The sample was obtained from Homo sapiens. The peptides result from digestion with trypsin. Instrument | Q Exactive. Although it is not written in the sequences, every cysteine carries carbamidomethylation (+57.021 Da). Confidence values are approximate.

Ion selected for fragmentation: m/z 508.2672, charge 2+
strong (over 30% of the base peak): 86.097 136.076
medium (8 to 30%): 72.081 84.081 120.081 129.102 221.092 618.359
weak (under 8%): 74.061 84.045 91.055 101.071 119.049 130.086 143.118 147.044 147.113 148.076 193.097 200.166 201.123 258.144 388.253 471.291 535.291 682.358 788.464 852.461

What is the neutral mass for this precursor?
From (m/z − 1.00728) × 2 we get 1014.520 Da.

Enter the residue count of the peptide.
Length: 8 residues.

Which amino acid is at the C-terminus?
Lysine, symbol K.

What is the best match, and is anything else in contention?
YGLFM(+15.99)LQK, probability 99%

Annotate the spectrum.
147.113 y(1), 388.253 y(3), 535.291 y(4), 682.358 y(5), 852.461 y(7), 221.092 b(2), 129.102 y(1)-H2O, 130.086 y(1)-NH3, 258.144 y(2)-NH3, 471.291 y(4)-CH4SO, 618.359 y(5)-CH4SO, 788.464 y(7)-CH4SO, 193.097 a(2), 84.045 immonium Q-NH3, 84.081 immonium K-NH3, 86.097 immonium L/I, 101.071 immonium Q, 120.081 immonium F, 136.076 immonium Y

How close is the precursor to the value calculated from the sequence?
The deviation from the calculated m/z of 508.2677 is -1.0 ppm.

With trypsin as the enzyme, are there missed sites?
No site was missed.